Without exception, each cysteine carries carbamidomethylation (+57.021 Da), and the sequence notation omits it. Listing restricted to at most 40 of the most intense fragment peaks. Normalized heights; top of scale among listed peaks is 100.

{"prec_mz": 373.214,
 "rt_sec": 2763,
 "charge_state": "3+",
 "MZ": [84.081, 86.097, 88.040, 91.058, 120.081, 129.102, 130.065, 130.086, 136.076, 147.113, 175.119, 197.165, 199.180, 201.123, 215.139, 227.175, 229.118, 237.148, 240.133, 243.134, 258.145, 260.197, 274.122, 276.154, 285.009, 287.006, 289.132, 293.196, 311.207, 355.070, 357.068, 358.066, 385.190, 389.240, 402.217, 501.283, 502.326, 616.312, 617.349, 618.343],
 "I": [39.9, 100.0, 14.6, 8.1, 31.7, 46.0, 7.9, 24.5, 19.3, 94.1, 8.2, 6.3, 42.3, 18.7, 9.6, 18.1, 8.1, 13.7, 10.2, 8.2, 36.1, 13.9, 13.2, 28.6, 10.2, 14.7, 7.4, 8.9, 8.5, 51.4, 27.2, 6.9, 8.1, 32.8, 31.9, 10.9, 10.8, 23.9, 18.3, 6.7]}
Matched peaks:
147.11 → y1
276.15 → y2
389.24 → y3
502.33 → y4
617.35 → y5
289.13 → b2
402.22 → b3
501.28 → b4
616.31 → b5
129.10 → y1-H2O
130.09 → y1-NH3
258.15 → y2-H2O
385.19 → b3-NH3
199.18 → int(LI-CO)
201.12 → int(N[Deamidated]L-CO)
215.14 → int(IE-CO)
227.18 → int(LI)
229.12 → int(N[Deamidated]L)
243.13 → int(IE)
274.12 → int(CL)
84.08 → imm K-NH3
86.10 → imm L/I
Candidates, best first:
* KCLVN[Deamidated]LIEK - near certain
Modifications: deamidation on N5 | Theoretical neutral mass: 1116.6213 Da | Share of listed intensity explained: 70% | Bond coverage: 7 of 8 | From protein: Complement factor B (CFB, P00751) | Protein's organism: Homo sapiens | Order not fixed by the main ion series: K1-C2

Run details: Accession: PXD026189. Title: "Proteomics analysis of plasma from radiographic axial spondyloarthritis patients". organism=Homo sapiens. The sample: material: depleted plasma; treatment: adalimumab; clinical group: axial spondyloarthritis, non-responder. Protease for the digest: trypsin. MS/MS acquired on Q Exactive HF.